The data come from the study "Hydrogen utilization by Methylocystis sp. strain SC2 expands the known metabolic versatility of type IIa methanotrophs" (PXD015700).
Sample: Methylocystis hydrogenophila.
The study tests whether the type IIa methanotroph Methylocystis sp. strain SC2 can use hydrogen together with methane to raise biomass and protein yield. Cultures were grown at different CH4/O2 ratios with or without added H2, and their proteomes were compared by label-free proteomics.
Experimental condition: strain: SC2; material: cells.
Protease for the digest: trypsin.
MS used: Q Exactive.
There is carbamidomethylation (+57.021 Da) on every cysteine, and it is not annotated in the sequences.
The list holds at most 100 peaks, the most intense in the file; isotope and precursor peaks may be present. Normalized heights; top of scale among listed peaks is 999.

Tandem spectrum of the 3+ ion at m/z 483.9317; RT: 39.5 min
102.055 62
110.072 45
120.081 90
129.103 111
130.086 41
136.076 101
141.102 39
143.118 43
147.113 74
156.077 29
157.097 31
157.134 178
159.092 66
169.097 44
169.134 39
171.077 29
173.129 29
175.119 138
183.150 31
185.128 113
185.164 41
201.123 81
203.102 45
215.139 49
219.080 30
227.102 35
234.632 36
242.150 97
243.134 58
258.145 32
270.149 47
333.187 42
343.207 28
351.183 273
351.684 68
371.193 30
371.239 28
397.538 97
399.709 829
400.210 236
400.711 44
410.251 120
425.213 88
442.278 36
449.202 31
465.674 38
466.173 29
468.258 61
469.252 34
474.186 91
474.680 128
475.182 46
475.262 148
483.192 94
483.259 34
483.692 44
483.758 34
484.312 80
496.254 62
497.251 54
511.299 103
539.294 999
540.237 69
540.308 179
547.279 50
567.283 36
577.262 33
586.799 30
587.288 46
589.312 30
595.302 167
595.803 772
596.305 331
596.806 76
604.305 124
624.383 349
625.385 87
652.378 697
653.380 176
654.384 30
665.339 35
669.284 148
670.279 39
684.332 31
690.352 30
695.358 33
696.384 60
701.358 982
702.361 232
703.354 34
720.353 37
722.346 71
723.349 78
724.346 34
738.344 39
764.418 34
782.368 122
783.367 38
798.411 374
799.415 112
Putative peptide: RGPVELPPETQAR (0.99)
Mods: none; Calculated monoisotopic mass: 1448.7736 Da; Mass error: -0.2 ppm; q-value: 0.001
Fragment ions: 102.055 imm. E, 175.119 y1, 215.139 int EL-CO, 227.102 int PE, 243.134 int EL, 270.149 b5^2, 351.183 y6^2, 351.684 y6^2 isotope, 399.709 y7^2, 400.210 y7^2 isotope, 400.711 y7^2 2nd isotope, 410.251 b4, 475.262 y4, 511.299 a5, 539.294 b5, 604.305 y5, 624.383 a6, 625.385 a6 isotope, 652.378 b6, 653.380 b6 isotope, 654.384 b6 2nd isotope, 684.332 y6-NH3, 701.358 y6, 702.361 y6 isotope, 798.411 y7, 799.415 y7 isotope
Probably co-isolated: ALIEDYSR (2+), giving 185.128 b2, 425.213 y3, 540.237 y4, 669.284 y5, 782.368 y6